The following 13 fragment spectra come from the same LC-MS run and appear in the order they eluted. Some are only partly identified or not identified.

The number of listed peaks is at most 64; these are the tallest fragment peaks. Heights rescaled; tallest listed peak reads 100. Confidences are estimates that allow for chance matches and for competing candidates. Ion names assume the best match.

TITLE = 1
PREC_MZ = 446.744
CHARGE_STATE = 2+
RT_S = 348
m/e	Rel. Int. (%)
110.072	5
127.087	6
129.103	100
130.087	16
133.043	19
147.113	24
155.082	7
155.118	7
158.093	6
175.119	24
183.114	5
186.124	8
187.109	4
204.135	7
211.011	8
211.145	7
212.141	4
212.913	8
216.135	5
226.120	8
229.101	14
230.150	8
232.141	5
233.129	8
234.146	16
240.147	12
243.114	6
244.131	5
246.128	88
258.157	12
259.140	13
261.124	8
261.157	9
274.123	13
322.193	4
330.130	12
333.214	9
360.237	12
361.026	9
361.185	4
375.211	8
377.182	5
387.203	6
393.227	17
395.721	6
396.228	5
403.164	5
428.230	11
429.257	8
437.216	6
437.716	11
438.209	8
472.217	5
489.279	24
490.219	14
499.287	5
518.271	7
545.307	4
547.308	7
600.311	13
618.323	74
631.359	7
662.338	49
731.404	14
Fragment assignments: y1 147.113; y2 234.146; y3 333.214; y5 547.308; y6 662.338; y7++ 395.721; b2 230.150; y1-H2O 129.103; y1-NH3 130.087; y2-H2O 216.135; y7-NH3++ 387.203; b2-H2O 212.141
Likeliest peptide: TKDVDVSK with an M+1 precursor, probability 99%
Backbone bonds with an ion: 6 of 7
Species: Danio rerio

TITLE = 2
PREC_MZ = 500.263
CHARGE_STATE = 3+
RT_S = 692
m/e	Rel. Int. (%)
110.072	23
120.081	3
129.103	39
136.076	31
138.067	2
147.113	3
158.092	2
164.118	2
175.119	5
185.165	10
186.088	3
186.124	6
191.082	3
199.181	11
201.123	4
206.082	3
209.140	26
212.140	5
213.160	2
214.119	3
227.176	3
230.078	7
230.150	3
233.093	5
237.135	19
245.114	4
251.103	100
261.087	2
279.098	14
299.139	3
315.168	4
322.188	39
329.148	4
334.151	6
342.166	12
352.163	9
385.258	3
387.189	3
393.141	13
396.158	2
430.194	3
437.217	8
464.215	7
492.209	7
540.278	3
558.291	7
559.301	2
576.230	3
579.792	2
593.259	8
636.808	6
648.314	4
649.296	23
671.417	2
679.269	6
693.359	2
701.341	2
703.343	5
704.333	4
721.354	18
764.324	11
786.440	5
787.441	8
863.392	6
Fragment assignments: y2 245.114; y3 342.166; y11++ 579.792; y12++ 636.808; y13++ 693.359; b2 227.176; a2 199.181
Likeliest peptide: IINASTGKDEKPPE, probability 50%

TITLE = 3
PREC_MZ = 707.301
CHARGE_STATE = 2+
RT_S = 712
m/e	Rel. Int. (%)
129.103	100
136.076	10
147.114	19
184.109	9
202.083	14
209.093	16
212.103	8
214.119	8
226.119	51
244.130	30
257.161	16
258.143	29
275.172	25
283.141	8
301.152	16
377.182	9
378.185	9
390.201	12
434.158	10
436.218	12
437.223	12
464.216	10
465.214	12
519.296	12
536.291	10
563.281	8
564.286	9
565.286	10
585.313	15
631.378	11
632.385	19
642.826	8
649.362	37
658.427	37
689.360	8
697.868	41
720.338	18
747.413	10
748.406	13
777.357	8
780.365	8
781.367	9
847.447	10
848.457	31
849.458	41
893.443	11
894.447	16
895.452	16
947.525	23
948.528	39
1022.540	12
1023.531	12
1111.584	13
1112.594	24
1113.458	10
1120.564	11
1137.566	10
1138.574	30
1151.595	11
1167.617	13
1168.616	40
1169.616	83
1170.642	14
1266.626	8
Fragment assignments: y1 147.114; y2 275.172; y6 720.338; y9 1113.458; b2 202.083; b3 301.152; b4 464.216; y1-H2O 129.103; y2-H2O 257.161; y2-NH3 258.143; b3-H2O 283.141; a4 436.218; Y immonium 136.076
Likeliest peptide: [+57.0215]-SGVYDDPSC[+57.0215]TQK, probability 30%

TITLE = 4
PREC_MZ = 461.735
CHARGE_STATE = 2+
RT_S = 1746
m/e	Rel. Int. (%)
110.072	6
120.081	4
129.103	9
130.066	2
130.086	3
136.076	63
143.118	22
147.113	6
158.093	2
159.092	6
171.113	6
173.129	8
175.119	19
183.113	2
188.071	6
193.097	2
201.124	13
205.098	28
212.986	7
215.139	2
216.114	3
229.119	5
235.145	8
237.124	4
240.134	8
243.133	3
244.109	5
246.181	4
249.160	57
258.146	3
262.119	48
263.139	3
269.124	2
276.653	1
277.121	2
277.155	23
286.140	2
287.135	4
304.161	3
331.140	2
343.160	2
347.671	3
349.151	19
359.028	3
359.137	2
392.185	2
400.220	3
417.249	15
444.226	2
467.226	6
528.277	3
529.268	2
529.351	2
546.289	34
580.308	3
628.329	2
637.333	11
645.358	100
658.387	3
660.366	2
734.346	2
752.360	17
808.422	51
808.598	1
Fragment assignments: y1 175.119; y2 304.161; y3 467.226; y4 580.308; y5 637.333; y6 752.360; b2 171.113; b3 286.140; b4 343.160; y1-NH3 158.093; y2-NH3 287.135; y6-H2O 734.346; a2 143.118; a3 258.146; Y immonium 136.076
Likeliest peptide: GLDGLYER, probability 90%
Backbone bonds with an ion: 6 of 7

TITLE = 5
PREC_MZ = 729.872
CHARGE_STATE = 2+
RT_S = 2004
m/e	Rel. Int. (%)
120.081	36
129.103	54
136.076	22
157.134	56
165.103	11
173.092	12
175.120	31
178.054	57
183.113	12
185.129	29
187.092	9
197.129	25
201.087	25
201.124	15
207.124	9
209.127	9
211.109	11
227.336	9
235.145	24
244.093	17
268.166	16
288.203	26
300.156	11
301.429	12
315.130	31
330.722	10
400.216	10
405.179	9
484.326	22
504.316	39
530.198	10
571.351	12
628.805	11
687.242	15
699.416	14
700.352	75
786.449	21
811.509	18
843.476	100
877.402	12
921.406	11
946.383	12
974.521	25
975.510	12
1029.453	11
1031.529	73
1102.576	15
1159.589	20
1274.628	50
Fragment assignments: y1 175.120; y2 288.203; y4 484.326; y5 571.351; y6 699.416; y7 786.449; y8 843.476; y9 974.521; y10 1031.529; y11 1102.576; y12 1159.589; y13 1274.628; b2 185.129; b3 300.156; y13-H2O++ 628.805; a2 157.134; internal PV 197.129; internal DGA 244.093
Likeliest peptide: AIDGAGMGSQSPVLR, probability 99%
Backbone bonds with an ion: 12 of 14
Species: Danio rerio

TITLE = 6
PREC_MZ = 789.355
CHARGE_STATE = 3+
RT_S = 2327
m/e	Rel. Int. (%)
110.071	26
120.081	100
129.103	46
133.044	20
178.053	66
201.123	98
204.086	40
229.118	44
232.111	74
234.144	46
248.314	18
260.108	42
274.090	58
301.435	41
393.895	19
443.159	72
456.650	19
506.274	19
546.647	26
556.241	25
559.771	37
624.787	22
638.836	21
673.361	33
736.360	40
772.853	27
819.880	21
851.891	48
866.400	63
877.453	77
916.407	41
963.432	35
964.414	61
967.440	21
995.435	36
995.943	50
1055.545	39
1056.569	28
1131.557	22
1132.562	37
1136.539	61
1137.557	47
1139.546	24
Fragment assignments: y7 866.400; y13++ 772.853; y15++ 851.891; y16++ 916.407; y18++ 995.435; b2 229.118; y15-CH4SO++ 819.880; a2 201.123; H immonium 110.071; F immonium 120.081; y18++ 13C 995.943
Likeliest peptide: DLFGTEGTVASM[+15.9949]HHPDTYTNR with an M+1 precursor, probability 90%
Backbone bonds with an ion: 6 of 20
Species: Danio rerio

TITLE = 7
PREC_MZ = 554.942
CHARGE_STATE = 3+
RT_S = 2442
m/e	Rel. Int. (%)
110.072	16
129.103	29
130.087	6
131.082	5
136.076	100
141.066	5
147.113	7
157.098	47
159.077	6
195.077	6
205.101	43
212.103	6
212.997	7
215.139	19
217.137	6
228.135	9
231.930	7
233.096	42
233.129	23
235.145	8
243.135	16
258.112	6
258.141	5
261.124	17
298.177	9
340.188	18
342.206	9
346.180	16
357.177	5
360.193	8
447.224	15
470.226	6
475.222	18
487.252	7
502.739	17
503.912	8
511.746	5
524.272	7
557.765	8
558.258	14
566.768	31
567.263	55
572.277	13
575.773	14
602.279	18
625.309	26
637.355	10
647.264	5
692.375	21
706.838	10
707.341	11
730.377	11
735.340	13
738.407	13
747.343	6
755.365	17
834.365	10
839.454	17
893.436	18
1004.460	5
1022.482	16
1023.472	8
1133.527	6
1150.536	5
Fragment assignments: y1 147.113; y3++ 131.082; y5 447.224; y7 747.343; y9 1004.460; y9++ 502.739; y10 1133.527; y10++ 567.263; y1-H2O 129.103; y1-NH3 130.087; y10-H2O++ 558.258; H immonium 110.072; Y immonium 136.076
Likeliest peptide: LLNADEKEYHADGGK with an M+3 precursor, probability 40%

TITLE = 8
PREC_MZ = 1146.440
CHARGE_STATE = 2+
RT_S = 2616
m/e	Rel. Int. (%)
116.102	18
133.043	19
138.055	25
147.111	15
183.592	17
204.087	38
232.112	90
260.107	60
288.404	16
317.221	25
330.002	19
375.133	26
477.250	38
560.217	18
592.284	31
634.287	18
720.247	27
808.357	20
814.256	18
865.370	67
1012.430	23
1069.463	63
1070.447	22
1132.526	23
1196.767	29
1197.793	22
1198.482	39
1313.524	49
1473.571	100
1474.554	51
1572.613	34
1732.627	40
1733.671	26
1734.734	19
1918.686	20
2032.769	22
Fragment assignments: y1 147.111; y3 317.221; y4 477.250; y5 592.284; y7 808.357; y8 865.370; y9 1012.430; y10 1069.463; y11 1198.482; y12 1313.524; y13 1473.571; y14 1572.613; y15 1732.627; y18 2032.769; b2 260.107; b3 375.133; b5 560.217; b6 720.247; a1 133.043; a2 232.112
Likeliest peptide: C[+57.0215]VN[+0.9840]GQC[+57.0215]VC[+57.0215]DEGFGSEDC[+57.0215]GLK, probability 99%
Backbone bonds with an ion: 15 of 19
Species: Danio rerio

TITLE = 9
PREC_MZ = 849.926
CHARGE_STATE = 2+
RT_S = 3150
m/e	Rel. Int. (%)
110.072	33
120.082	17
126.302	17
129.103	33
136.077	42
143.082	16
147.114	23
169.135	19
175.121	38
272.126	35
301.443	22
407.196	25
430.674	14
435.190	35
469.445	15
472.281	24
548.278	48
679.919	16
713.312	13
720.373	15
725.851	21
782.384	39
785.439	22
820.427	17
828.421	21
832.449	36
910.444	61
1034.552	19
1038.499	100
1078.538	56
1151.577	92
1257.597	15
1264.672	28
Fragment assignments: y1 175.121; y7 782.384; y8 910.444; y9 1038.499; y10 1151.577; y11 1264.672; b2 143.082; b3 272.126; b4 435.190; b5 548.278; a4 407.196; F immonium 120.082; Y immonium 136.077
Likeliest peptide: AAEYLIQQNFTSASR, probability 99%
Backbone bonds with an ion: 8 of 14
Species: Danio rerio

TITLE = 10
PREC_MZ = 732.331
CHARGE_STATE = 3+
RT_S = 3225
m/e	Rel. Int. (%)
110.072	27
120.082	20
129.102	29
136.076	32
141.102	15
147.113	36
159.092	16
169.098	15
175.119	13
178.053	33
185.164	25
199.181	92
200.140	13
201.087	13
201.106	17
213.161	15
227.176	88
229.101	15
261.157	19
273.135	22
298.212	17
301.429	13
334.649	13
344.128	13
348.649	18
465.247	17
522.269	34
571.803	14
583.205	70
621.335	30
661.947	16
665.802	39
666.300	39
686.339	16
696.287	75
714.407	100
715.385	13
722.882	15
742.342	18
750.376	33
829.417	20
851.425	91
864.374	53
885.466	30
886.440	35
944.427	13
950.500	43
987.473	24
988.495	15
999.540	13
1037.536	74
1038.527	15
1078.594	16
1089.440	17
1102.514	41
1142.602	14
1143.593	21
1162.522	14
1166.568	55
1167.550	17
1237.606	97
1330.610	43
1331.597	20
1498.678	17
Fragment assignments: y1 147.113; y7 829.417; y8 886.440; y9 987.473; y10 1102.514; y12 1330.610; y12++ 665.802; y14 1498.678; b5 583.205; b6 696.287; b6++ 348.649; b8 864.374; y1-H2O 129.102; internal PMD 344.128; H immonium 110.072; F immonium 120.082; Y immonium 136.076; y12++ 13C 666.300
Likeliest peptide: HC[+57.0215]GNNLPAPMDTGDSFAYVK with an M+1 precursor, probability 90%
Backbone bonds with an ion: 8 of 19
Species: Danio rerio

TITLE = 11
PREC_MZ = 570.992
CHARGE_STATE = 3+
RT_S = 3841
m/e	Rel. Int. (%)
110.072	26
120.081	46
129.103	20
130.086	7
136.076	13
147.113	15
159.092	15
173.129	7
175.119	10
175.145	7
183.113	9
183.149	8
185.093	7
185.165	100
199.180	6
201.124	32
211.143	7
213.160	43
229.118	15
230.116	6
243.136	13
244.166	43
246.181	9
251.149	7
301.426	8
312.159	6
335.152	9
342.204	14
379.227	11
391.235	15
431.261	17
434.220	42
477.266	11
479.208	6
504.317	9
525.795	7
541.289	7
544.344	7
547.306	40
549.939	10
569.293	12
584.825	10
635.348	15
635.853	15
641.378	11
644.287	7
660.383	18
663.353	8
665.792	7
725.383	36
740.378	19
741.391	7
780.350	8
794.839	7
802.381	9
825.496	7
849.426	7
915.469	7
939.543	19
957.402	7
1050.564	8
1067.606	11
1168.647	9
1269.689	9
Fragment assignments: y1 147.113; y2 244.166; y3 391.235; y4 504.317; y5 641.378; y7 825.496; y8 939.543; y9 1067.606; y10 1168.647; y10++ 584.825; y11 1269.689; y11++ 635.348; b2 213.160; b3 342.204; b12++ 660.383; y1-H2O 129.103; y1-NH3 130.086; y9-NH3 1050.564; y9-NH3++ 525.795; b13-NH3++ 725.383; a2 185.165; internal VT-CO 173.129; internal VT-H2O 183.113; internal VT 201.124; internal EV 229.118; internal TQ 230.116; internal IE 243.136; internal LH 251.149; H immonium 110.072; F immonium 120.081; y11++ 13C 635.853
Likeliest peptide: VIEVTTQNALHLFPK with an M+1 precursor, probability 99%
Backbone bonds with an ion: 12 of 14
Species: Danio rerio

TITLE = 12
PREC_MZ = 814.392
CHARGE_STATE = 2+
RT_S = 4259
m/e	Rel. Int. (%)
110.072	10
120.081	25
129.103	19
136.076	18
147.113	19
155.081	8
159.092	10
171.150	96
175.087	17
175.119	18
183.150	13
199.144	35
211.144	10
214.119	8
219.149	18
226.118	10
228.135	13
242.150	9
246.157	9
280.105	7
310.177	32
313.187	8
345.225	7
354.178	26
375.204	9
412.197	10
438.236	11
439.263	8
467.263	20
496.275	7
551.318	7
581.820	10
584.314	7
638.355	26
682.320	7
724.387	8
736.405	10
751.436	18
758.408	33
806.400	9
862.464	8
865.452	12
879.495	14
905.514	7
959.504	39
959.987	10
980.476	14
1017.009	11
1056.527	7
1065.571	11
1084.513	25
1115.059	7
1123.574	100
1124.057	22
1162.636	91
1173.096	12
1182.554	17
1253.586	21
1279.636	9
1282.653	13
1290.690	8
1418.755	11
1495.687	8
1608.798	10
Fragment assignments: y1 175.119; y2 246.157; y3 345.225; y6 736.405; y7 865.452; y8 980.476; y9 1182.554; y10 1253.586; b3 375.204; y11-H2O++ 682.320; a2 219.149; F immonium 120.081; Y immonium 136.076; W immonium 159.092
Likeliest peptide: FVQAW[+15.9949]DELYDVAR, probability 75%

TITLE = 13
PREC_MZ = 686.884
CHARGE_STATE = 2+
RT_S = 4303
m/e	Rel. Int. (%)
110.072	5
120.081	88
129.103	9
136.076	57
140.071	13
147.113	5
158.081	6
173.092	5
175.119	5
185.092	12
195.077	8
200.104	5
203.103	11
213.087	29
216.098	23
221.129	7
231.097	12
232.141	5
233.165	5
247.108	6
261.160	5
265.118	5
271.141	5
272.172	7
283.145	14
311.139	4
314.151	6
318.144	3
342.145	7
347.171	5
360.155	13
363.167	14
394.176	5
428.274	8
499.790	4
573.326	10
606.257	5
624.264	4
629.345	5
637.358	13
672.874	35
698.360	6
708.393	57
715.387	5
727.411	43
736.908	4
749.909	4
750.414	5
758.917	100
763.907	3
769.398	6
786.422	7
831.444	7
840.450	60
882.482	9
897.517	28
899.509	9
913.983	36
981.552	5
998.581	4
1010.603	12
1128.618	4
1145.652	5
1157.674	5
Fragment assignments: y1 175.119; y2 347.171; y6 727.411; y8 897.517; y9 1010.603; y10 1157.674; b2 216.098; b3 363.167; F immonium 120.081
Likeliest peptide: TNFLGLPALVD[+57.0215]R, probability 65%

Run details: Biological source: Danio rerio. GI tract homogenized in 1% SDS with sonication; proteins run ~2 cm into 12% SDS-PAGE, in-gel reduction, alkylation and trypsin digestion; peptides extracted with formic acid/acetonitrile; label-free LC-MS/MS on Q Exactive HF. Enzymatic digestion was performed using trypsin. Measured on Q Exactive HF (HCD).